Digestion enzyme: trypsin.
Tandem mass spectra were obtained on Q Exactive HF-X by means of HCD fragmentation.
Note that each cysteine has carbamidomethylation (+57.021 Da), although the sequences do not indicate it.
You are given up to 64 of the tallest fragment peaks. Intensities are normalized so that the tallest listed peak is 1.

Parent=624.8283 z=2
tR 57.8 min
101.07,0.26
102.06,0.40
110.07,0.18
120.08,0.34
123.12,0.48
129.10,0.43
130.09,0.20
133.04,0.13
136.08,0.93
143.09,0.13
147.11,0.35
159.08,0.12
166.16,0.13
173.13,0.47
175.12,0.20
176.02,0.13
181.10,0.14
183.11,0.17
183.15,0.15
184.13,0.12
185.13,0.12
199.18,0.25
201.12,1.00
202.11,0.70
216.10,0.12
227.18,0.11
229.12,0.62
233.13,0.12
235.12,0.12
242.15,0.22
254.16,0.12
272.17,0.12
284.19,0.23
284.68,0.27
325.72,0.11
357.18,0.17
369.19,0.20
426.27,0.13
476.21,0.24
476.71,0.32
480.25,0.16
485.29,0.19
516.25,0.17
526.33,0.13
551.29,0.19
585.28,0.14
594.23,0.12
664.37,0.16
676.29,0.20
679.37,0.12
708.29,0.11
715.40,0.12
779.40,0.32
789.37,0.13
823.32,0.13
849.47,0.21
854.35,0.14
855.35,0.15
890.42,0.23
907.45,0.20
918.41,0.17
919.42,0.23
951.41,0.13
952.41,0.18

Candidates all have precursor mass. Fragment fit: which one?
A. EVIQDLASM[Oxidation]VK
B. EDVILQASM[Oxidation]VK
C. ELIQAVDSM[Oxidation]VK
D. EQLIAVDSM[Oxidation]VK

Best fit: A

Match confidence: firm, 99%
Fragment annotation:
m/z 101.07: imm. Q
m/z 102.06: a1
m/z 129.10: y1-H2O
m/z 130.09: y1-NH3
m/z 147.11: y1
m/z 201.12: a2
m/z 229.12: b2
m/z 357.18: IQD internal
m/z 480.25: y4
m/z 551.29: y5
m/z 664.37: y6
m/z 715.40: y7-CH4SO
m/z 779.40: y7
m/z 890.42: y8-NH3
m/z 907.45: y8